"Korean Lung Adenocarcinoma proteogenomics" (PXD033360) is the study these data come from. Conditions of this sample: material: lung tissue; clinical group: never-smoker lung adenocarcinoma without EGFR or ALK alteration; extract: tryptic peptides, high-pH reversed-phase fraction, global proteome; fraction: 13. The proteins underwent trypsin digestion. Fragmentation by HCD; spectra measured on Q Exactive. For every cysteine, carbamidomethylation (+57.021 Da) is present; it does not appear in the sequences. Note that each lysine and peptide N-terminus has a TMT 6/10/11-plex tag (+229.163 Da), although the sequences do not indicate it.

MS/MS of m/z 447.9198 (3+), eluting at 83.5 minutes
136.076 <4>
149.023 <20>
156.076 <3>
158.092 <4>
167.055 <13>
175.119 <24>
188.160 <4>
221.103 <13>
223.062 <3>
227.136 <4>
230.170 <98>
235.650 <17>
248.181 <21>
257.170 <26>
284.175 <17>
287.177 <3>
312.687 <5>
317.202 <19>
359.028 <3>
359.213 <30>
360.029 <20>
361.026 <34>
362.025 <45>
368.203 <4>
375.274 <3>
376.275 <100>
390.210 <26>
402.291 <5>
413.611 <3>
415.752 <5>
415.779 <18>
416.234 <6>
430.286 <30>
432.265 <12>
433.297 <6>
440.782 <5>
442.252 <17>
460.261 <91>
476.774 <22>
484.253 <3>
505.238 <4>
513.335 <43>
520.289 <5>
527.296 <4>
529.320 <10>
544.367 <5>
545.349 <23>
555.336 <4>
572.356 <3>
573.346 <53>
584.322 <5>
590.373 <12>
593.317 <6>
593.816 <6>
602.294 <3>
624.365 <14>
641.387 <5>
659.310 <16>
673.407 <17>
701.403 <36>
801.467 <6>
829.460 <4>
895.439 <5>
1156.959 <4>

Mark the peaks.
y_1 175.119
y_3 390.210
y_4 505.238
y_5 602.294
y_6 659.310
b_1 317.202
b_2 430.286
b_7 2+ 476.774
b_8 2+ 520.289
b_9 2+ 584.322
y_1-NH3 158.092
y_8-NH3 895.439
a_2 402.291
tag ion 230.170

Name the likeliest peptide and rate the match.
1) SLPRGPDSQR, probability 0.99

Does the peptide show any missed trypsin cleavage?
The number of missed sites is 1: after R4.

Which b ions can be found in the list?
b1, b2, b7, b8 and b9.

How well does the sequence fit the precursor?
Error +0.9 ppm vs. calculated m/z 447.9194.

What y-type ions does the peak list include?
y1, y3, y4, y5 and y6.